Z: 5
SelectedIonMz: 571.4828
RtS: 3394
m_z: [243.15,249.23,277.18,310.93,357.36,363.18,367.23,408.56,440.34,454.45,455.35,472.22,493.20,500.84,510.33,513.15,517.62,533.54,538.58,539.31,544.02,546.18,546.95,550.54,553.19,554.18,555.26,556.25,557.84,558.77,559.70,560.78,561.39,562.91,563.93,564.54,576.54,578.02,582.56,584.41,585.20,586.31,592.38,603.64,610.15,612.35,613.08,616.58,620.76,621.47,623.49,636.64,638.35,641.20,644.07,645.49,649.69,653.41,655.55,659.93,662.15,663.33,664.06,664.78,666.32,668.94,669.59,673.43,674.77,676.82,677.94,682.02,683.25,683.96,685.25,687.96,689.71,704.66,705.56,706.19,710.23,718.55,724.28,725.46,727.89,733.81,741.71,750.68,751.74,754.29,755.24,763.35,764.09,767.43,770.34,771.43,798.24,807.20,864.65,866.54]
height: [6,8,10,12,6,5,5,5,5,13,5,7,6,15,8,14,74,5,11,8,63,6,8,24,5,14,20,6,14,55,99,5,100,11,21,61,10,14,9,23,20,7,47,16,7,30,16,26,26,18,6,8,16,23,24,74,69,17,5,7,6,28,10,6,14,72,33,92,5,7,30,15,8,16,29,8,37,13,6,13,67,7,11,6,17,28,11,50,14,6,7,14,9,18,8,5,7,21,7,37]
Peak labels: 510.33 [y4] | 544.02 [y9++] | 564.54 [b9++] | 638.35 [y5] | 668.94 [y11++] | 677.94 [b11++] | 689.71 [y17+++] | 750.68 [y12++] | 770.34 [b6-H2O] | 807.20 [y13++ or b13-H2O++]
Candidate: QMDNLWHTTNIYLHPTIHQYAEK [near certain, 99%]
Modified residues: none | Chemical formula: C129H189N35O37S | Theoretical neutral mass: 2852.3704 Da | Precursor mass error: +2.5 ppm | Intensity explained: 18% | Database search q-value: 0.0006 | Neutral mass: 2852.378 Da | Residues the ladder does not order: Q1-W6, H7-T9, N10-I11, L13-H14, P15-H18, Y20-K23

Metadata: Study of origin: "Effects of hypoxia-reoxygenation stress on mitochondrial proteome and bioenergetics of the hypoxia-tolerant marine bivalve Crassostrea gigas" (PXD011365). Material from Magallana gigas was analysed. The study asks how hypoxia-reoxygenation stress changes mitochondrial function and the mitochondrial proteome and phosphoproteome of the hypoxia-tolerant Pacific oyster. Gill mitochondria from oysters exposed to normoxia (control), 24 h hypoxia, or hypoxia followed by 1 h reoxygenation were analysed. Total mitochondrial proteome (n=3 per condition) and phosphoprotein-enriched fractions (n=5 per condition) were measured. Experimental condition: material: gill mitochondria. For digestion, trypsin was used. Peptides were fragmented with CID. The fragment scans are low resolution (about ±0.5 m/z).